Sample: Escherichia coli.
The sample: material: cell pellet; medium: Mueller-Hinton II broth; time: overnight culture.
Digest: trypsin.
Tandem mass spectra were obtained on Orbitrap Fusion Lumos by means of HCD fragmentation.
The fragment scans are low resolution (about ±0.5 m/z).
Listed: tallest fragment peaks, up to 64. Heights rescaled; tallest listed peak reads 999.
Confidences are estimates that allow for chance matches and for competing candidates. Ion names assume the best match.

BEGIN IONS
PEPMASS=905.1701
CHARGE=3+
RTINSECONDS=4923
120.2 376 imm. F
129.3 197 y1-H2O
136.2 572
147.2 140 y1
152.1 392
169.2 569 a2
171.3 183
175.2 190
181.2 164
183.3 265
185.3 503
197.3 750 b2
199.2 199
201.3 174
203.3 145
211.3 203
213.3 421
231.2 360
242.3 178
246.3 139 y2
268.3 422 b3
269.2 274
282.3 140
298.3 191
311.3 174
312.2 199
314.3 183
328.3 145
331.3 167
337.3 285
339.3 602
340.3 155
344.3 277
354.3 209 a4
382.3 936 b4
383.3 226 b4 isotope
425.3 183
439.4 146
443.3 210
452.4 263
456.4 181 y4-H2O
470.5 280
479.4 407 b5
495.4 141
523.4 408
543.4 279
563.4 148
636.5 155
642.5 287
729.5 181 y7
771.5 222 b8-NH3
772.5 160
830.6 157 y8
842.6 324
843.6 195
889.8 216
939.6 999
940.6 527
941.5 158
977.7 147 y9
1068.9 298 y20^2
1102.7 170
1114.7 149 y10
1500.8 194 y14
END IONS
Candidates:
1. [Delta:H(2)C(2)]-LGANPVPLQLAIGAEEHFTGVVDLVK | 0.90
Modified residues: an acetaldehyde adduct on the N-terminus
Mass error: +1.3 ppm
Intensity explained: 33%
Order taken from the database: L1-G2, P7-I12, G13-E16, G20-L24